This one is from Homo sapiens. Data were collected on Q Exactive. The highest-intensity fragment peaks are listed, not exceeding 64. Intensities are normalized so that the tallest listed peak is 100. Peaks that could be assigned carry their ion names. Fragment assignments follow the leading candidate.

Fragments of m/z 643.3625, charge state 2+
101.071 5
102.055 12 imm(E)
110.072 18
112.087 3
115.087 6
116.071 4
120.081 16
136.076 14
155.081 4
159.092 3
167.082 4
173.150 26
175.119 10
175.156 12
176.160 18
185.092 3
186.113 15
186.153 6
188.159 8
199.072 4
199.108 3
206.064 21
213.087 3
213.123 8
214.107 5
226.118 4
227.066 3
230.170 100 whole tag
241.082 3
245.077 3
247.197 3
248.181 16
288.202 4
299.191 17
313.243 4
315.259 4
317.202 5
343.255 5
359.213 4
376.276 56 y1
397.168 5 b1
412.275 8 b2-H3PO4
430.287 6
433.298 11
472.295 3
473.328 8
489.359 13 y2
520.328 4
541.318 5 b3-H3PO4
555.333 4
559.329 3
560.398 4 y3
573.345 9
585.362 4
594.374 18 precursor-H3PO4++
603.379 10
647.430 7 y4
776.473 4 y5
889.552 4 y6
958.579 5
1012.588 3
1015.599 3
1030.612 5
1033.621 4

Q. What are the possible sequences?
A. (tmt)-S(ph)LESALK(tmt)
Confidence: 0.99

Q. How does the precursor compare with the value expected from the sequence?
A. Taking 643.3621 as the calculated m/z, the error equals +0.6 ppm.

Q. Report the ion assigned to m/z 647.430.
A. For m/z 647.430, the assignment is y4: the last 4 residues (SALK), charge 1+.

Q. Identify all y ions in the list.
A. y1, y2, y3, y4, y5 and y6.

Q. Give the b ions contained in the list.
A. b1.